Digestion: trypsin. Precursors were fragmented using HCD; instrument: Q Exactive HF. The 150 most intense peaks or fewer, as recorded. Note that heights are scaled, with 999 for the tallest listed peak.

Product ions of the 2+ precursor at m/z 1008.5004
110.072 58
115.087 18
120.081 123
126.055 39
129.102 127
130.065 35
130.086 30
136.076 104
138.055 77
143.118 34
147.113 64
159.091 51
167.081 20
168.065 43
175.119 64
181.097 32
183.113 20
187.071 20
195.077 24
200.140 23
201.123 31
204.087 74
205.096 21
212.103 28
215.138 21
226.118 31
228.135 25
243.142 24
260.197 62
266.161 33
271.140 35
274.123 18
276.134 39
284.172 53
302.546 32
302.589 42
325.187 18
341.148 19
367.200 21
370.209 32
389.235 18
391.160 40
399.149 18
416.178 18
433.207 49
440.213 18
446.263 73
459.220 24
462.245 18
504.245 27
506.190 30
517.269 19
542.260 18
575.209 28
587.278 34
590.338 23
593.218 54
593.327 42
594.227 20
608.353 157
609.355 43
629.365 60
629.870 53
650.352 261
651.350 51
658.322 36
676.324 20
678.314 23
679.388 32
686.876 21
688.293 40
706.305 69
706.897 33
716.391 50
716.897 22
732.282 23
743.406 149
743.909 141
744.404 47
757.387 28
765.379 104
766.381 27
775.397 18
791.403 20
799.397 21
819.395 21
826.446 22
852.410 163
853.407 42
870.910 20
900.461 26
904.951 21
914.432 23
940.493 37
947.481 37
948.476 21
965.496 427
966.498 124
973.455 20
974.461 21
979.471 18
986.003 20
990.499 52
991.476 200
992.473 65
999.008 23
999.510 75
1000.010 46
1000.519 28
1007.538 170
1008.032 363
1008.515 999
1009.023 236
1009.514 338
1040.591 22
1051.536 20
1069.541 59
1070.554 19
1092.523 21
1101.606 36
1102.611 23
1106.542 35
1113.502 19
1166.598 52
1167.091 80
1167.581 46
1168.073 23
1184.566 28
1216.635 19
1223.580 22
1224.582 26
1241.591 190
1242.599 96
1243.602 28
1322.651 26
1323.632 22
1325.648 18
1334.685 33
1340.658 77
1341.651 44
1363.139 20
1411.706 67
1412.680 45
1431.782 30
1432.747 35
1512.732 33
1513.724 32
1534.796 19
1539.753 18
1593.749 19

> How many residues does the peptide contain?
Residue count: 20.

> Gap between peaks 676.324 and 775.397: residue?
The residue matching the gap of 99.073 is valine (V), residue mass 99.068.

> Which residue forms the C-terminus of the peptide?
K = lysine.

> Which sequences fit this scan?
FGLDATAVGDEGGFAPNIHK
Confidence: very likely

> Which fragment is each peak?
110.072 H immonium, 120.081 F immonium, 129.102 y1-H2O, 130.086 y1-NH3, 147.113 y1, 205.096 b2, 228.135 AVG internal, 266.161 y2-H2O, 276.134 GFA internal, 284.172 y2, 325.187 PNI internal, 391.160 EGGF internal, 433.207 b4, 462.245 PNIH internal, 504.245 b5, 587.278 b6-H2O, 608.353 y5, 609.355 y5+i, 658.322 b7-H2O, 676.324 b7, 679.388 y6, 757.387 b8-H2O, 775.397 b8, 940.493 y9, 1051.536 y10-H2O, 1069.541 y10, 1184.566 y11, 1223.580 y12-H2O, 1224.582 y12-H2O+i, 1241.591 y12, 1242.599 y12+i, 1243.602 y12+2i, 1322.651 y13-H2O, 1323.632 y13-NH3, 1340.658 y13, 1341.651 y13+i, 1411.706 y14, 1512.732 y15, 1513.724 y15+i

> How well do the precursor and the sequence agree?
Computed m/z 1008.4947, giving +5.6 ppm error.